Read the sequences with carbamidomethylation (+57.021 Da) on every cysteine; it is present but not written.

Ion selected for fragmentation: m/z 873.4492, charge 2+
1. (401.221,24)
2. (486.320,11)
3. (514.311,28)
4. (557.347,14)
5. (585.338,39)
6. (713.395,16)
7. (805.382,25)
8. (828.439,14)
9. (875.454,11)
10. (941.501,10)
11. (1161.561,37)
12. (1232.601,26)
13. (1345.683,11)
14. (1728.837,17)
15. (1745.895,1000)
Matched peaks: 805.382 y7 | 1161.561 y11 | 1232.601 y12 | 1345.683 y13 | 401.221 b4 | 514.311 b5 | 585.338 b6 | 713.395 b8 | 828.439 b9 | 941.501 b10 | 557.347 a6 | 1745.895 prec
Proposed peptide: PGVFIAGADIAELNACK
Estimated confidence: 90%
Also possible: -
Monoisotopic mass: 1744.8818 Da
Error: +1.2 ppm
Share of listed intensity explained: 97%
Backbone bonds with an ion: 6 of 16
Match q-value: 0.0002
Precursor neutral mass: 1744.884 Da
Stretches of unproven order: P1-F4, G7-A8, A11-K17

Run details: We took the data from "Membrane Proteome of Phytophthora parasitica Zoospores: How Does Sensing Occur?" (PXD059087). The origin of the sample is Phytophthora nicotianae. Sample details: material: zoospore flagella membrane fraction; time: zoospore stage; medium: V8 liquid medium, then 2% water agar for 7 days, zoospores released in water; extract: membrane-enriched (Mem-PER), SDS-PAGE gel band in-gel tryptic digest. Digestion was done with trypsin. For these measurements the instrument was timsTOF Pro.